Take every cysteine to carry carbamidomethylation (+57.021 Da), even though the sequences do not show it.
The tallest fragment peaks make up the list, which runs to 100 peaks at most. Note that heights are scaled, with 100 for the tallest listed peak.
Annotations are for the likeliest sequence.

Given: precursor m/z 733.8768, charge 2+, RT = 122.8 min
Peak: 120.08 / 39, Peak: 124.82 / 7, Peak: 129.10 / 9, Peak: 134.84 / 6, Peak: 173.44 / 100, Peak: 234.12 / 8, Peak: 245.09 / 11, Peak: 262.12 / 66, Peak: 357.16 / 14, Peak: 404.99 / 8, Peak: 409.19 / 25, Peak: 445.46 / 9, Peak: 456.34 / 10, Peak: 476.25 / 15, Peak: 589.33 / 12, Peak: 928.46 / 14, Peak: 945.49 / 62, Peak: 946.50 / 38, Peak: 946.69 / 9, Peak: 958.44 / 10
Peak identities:
- b(2), 262.12
- y(8), 945.49
- Imm-F, 120.08
- b(3), 409.19
- y(4), 476.25
- y(8)-NH3, 928.46
- internal PMQ, 357.16
- y(5), 589.33
- b(2)-NH3, 245.09
- y(1)-H2O, 129.10
- a(2), 234.12
Proposed sequence: FNFLPMQINTNK - fairly high
Modified residues: none; Molecular formula: C67H103N17O18S; Precursor error: +0.2 ppm; Share of listed intensity explained: 58%; Bonds covered: 5 of 11; Taxon: Mus musculus; Termini: one end was not made by the enzyme; Residues the ladder does not order: F1-N2, P5-Q7, N9-K12

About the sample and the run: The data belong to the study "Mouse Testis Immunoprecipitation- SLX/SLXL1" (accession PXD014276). Species of origin: Mus musculus. Testis lysate IP with SLX/SLXL1 antibody on protein A Dynabeads, on-bead trypsin digestion, C18 desalting, nano LC (C18 50 cm, 180 min gradient), Orbitrap Fusion, data-dependent CID. Conditions of this sample: material: testis lysate; treatment: SLX/SLXL1 antibody immunoprecipitation. Digestion enzyme: trypsin. Frag. method: HCD.